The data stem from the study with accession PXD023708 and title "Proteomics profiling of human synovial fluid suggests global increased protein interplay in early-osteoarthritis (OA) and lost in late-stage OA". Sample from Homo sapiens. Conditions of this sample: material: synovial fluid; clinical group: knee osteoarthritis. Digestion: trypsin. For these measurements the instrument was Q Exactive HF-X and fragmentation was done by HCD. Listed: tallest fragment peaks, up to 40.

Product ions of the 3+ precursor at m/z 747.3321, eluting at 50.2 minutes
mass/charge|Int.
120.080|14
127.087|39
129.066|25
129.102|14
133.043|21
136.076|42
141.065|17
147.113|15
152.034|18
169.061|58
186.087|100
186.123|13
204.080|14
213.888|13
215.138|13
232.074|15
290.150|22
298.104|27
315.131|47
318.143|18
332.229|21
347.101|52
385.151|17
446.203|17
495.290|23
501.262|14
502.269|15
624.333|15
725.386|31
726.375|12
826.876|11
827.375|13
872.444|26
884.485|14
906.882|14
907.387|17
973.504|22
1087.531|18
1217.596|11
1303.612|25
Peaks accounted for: 147.113 (y1 +K), 332.229 (y2 +K[Carbamidomethyl]), 495.290 (y3 +Y), 624.333 (y4 +E), 725.386 (y5 +T), 872.444 (y6 +F), 973.504 (y7 +T), 1087.531 (y8 +N), 1303.612 (y10 +SE), 826.876 (y13 2+ +ADY), 906.882 (y14 2+ +C[Carbamidomethyl]), 186.087 (b2 +GQ), 315.131 (b3 +E), 129.102 (y1-H2O), 169.061 (b2-NH3), 298.104 (b3-NH3), 204.080 (C[Carbamidomethyl]A-CO internal), 232.074 (C[Carbamidomethyl]A internal), 347.101 (C[Carbamidomethyl]AD internal), 120.080 (imm. F), 133.043 (imm. C(cam)), 136.076 (imm. Y), 827.375 (y13 2+ M+1), 907.387 (y14 2+ M+1)
Call: GQELC[Carbamidomethyl]ADYSENTFTEYK[Carbamidomethyl]K
Conf.: fairly high
Other candidates: none
Calculated mass: 2238.9739 Da
Explained intensity: 70%
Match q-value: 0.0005
Observed mass: 2238.974 Da